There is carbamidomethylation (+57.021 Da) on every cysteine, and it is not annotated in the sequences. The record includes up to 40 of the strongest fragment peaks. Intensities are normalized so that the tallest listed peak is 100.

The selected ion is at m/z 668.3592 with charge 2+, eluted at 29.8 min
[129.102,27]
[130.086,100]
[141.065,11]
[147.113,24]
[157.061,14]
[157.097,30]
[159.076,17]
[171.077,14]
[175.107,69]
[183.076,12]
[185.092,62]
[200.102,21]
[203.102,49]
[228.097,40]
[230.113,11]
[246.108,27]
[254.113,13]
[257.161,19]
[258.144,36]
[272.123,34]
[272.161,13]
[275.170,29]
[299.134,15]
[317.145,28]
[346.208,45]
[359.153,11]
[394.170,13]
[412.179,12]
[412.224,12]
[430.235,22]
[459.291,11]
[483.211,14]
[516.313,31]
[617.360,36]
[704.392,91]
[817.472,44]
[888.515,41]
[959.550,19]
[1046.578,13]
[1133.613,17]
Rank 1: TTSSAAISTGLAQK
Confidence: high, 99%
Modified residues: none | Formula: C55H98N16O22 | Calculated mass: 1334.7042 Da | Backbone bonds with an ion: 12 of 13 | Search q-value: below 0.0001 | Observed mass: 1334.704 Da | Stretches of unproven order: none
Fragment matches: 129.102 [y1-H2O]; 130.086 [y1-NH3]; 141.065 [int. SA-H2O]; 147.113 [y1]; 159.076 [int. SA]; 175.107 [a2]; 185.092 [b2-H2O]; 200.102 [int. AQ]; 203.102 [b2]; 228.097 [int. SSA-H2O]; 230.113 [int. SAA]; 246.108 [int. SSA]; 257.161 [y2-H2O]; 258.144 [y2-NH3]; 272.123 [b3-H2O]; 272.161 [int. AIS]; 275.170 [y2]; 317.145 [int. SSAA]; 346.208 [y3]; 359.153 [b4-H2O]; 459.291 [y4]; 516.313 [y5]; 617.360 [y6]; 704.392 [y7]; 817.472 [y8]; 888.515 [y9]; 959.550 [y10]; 1046.578 [y11]; 1133.613 [y12]

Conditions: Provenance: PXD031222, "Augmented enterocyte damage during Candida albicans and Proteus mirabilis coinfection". The study's record names Candida albicans and Proteus mirabilis HI4320. Recorded for this sample: strain: HI4320; medium: KBM cell culture medium; treatment: none (unconditioned medium); time: 5 h. Protein digestion was performed with trypsin. The data come from Q Exactive HF.